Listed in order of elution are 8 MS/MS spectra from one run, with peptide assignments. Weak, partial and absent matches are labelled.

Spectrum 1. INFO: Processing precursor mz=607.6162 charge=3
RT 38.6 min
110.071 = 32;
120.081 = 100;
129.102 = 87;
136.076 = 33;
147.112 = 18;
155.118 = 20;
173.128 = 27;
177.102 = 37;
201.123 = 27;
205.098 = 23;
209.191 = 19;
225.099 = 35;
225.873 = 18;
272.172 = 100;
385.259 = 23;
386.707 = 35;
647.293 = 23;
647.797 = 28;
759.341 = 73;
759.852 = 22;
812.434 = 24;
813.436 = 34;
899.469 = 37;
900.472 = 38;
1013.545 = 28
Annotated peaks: H immonium at 110.071; F immonium at 120.081; a(2) at 177.102; b(2) at 205.098; internal SH at 225.099; y(2) at 272.172; y(7)++ at 386.707; y(12)++ at 647.293; y(12)++ iso1 at 647.797; y(14)++ at 759.341
Match: GFVSHSGFDDTGGREPR
Posterior probability: 90%

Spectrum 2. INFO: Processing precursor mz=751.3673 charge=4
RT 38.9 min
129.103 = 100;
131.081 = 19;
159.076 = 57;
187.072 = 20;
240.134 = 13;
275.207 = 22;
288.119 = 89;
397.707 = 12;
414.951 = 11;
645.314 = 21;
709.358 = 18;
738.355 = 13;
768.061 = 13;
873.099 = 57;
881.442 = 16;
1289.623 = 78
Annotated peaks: no ion series assigned
Match: none found

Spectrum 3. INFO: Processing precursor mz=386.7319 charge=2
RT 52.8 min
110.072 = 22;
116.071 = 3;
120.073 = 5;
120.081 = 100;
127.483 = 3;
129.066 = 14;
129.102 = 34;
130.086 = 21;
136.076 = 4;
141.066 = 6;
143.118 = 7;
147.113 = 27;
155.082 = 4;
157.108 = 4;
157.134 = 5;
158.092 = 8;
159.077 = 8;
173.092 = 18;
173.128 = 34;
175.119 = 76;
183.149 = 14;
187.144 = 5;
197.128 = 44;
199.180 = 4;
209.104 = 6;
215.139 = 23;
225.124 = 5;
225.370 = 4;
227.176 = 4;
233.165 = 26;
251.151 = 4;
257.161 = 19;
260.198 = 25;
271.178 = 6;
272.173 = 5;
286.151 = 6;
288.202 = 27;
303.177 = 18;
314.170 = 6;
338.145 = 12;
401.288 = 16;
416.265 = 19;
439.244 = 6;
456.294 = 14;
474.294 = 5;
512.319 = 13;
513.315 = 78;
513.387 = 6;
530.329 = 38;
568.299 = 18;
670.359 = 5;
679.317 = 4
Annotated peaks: no ion series assigned
Match: no confident match

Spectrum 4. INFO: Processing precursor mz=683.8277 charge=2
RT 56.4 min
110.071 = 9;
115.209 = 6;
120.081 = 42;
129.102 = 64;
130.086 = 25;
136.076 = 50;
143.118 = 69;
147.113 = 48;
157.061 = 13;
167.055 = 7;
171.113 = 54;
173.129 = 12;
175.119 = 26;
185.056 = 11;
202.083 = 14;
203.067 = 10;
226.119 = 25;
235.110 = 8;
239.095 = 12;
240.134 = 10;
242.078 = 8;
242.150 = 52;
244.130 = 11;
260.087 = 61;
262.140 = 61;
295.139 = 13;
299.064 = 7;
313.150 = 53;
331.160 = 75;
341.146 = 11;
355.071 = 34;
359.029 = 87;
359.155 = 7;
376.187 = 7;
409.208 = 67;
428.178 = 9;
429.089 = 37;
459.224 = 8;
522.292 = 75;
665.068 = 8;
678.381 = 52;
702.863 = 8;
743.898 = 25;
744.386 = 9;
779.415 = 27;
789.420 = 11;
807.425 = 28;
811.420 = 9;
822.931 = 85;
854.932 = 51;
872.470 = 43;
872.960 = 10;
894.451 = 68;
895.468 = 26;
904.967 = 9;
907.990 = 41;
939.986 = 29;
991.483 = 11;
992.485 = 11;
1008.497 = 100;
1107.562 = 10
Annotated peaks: no ion series assigned
Match: unassigned

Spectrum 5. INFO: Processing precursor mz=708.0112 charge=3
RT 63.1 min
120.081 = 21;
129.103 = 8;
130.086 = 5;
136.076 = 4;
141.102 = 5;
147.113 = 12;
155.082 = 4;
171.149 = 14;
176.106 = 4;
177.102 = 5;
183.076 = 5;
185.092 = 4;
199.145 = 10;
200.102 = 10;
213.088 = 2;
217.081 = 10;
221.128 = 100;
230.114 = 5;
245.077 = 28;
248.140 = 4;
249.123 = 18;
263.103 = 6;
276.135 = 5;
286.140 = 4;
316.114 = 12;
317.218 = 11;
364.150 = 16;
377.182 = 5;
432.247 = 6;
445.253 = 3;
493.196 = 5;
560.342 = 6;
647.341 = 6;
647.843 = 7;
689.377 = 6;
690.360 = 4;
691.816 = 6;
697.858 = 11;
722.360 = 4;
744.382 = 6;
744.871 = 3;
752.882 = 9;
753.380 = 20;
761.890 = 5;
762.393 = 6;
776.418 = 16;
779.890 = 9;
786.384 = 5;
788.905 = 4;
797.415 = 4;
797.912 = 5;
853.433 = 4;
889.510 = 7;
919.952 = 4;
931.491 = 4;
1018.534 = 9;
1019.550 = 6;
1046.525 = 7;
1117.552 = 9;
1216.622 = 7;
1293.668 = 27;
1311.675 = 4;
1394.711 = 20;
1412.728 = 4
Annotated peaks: no ion series assigned
Match: unknown

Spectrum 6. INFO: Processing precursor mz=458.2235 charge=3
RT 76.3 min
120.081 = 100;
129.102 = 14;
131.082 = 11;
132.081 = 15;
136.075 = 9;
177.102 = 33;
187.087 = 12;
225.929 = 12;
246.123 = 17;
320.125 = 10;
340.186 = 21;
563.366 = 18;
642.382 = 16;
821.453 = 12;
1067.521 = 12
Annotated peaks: F immonium at 120.081; y(1)-H2O at 129.102; a(2) at 131.082; internal GFD at 320.125; y(4) at 563.366; y(6) at 821.453; y(8) at 1067.521
Match: TGFDMEEIFRK
Posterior probability: 90%

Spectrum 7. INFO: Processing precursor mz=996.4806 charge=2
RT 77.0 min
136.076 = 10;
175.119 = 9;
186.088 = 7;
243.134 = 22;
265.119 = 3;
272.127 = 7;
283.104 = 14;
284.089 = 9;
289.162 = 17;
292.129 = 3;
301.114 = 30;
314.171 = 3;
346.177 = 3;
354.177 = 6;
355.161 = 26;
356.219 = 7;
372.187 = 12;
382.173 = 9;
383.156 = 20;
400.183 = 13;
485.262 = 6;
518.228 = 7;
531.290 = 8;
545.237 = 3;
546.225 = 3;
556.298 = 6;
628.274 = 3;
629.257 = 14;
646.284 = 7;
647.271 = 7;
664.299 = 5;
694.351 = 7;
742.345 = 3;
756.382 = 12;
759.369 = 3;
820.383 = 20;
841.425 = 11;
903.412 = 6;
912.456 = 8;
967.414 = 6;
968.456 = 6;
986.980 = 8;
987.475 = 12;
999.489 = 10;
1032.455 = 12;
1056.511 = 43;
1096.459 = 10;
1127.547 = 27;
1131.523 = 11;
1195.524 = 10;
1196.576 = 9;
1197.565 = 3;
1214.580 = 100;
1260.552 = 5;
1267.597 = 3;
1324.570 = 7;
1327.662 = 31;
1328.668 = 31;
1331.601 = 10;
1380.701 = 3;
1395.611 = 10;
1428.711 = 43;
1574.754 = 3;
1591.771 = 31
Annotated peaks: no ion series assigned
Match: none found

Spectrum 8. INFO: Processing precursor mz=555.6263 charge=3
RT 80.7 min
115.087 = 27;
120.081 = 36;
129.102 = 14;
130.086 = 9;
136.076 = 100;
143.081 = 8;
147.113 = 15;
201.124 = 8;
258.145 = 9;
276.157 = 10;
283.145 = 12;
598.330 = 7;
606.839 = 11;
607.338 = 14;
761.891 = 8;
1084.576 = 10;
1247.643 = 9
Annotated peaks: a(2) at 115.087; F immonium at 120.081; y(1)-H2O at 129.102; y(1)-NH3 at 130.086; Y immonium at 136.076; b(2) at 143.081; y(1) at 147.113; y(2)-H2O at 258.145; y(2) at 276.157; y(10)-NH3++ at 598.330; y(10)++ at 606.839; y(10)++ iso1 at 607.338; y(12)++ at 761.891
Match: AAYFPIRDLLNDEK
Posterior probability: 90%

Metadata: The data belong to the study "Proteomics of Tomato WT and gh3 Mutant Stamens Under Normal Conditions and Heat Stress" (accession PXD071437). Sample species: Solanum lycopersicum. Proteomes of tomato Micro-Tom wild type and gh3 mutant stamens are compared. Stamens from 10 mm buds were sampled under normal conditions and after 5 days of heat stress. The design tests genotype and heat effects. Sample details: strain: Micro-Tom; material: stamens from 10 mm floral buds. For digestion, trypsin was used. Acquired on Q Exactive.